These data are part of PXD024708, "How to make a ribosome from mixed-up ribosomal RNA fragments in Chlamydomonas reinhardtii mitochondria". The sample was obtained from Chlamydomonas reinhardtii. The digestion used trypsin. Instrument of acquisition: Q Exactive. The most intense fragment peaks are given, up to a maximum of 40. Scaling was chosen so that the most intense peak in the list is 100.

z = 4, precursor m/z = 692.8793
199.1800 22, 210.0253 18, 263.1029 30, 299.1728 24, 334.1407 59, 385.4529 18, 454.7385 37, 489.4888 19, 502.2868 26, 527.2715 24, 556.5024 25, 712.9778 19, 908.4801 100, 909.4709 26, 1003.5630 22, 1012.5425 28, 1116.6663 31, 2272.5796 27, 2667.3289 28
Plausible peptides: {"FDAIGQIPPATRPVAAAALPAAAAHASGR": "low"}
Observed mass: 2767.488 Da
Identified fragments: 263.10 [b2], 299.17 [int(IGQ)], 334.14 [b3], 454.74 [y10 2+], 527.27 [y5], 908.48 [y10], 1003.56 [y11-H2O]